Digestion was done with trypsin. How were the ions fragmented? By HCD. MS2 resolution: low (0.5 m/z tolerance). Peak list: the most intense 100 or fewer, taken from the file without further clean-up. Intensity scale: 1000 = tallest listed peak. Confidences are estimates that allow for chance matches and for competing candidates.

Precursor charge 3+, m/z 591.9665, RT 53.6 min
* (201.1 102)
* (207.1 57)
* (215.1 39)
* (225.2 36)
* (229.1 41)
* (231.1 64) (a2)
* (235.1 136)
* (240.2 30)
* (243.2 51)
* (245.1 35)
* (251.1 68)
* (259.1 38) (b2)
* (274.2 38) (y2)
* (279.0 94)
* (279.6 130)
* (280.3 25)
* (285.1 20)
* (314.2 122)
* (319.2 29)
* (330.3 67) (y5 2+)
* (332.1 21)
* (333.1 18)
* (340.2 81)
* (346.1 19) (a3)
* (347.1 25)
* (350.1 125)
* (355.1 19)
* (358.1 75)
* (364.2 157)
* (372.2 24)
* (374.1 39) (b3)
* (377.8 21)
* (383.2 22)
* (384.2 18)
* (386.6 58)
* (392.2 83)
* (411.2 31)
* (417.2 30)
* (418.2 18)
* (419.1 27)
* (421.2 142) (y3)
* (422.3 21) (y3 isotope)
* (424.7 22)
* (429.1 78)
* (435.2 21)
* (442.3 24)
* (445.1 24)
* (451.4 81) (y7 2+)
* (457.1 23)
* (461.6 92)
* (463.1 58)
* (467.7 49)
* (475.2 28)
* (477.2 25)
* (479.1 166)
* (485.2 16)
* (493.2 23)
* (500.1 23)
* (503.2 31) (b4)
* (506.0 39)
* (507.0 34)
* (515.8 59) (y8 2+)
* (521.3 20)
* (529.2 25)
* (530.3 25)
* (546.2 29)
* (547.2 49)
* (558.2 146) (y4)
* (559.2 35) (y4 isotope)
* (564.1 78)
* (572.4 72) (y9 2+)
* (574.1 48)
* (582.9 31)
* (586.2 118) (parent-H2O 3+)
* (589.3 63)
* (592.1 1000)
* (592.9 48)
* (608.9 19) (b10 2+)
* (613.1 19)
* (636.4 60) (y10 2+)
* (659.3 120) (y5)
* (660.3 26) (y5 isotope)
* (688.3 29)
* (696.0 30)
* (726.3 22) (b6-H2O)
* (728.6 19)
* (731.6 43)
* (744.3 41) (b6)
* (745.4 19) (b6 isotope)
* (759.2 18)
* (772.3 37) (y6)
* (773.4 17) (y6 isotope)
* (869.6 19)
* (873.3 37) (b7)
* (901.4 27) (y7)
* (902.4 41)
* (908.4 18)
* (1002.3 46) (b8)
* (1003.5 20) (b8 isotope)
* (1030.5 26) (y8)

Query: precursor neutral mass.
From (m/z − 1.00728) × 3 we get 1772.878 Da.

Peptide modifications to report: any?
Yes, specifically cyclisation to pyroglutamate on the N-terminus.

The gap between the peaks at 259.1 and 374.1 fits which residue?
The interval measures 115.0 and matches aspartate (D), residue mass 115.0.

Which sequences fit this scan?
- [Gln->pyro-Glu]-QFDEKLEELTHFVR, probability 0.99